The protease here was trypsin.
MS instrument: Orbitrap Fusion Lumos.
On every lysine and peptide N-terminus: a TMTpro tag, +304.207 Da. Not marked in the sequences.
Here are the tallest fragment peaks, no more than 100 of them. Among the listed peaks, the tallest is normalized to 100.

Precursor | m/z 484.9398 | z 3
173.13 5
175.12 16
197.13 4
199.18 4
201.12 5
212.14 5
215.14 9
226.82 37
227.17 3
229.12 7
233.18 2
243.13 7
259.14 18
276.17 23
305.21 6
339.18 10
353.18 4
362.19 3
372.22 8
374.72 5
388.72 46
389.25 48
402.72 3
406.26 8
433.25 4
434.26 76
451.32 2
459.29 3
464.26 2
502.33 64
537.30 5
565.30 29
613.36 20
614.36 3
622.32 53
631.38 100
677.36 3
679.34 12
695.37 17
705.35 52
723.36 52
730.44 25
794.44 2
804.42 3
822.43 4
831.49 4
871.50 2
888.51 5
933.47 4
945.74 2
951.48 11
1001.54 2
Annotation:
  631.38 y5
  434.26 b1
  502.33 y4
  622.32 b3
  705.35 b4-18
  723.36 b4
  389.25 y3
  565.30 b2
  730.44 y6
  276.17 y2
  613.36 y5-18
  259.14 y2-17
  695.37 a4
  175.12 y1
  951.48 b6
  215.14 LT internal
  372.22 y3-17
  406.26 a1
  243.13 EL internal
  229.12 VE internal
  305.21 intact tag
  201.12 TV internal
  173.13 TV-28 internal
  888.51 y8
  537.30 a2
  822.43 b5
  197.13 LT-18 internal
  831.49 y7
  199.18 LL-28 internal
  933.47 b6-18
  804.42 b5-18
  227.17 LL internal
  1001.54 y9-18
  794.44 a5
Likeliest peptide: EMGTVELLTR, firm, 99%
Modifications: only the fixed ones
Calculated monoisotopic mass: 1451.7979 Da
Intensity explained: 83%
Bonds covered: 9 of 9
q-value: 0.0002
Neutral mass: 1451.798 Da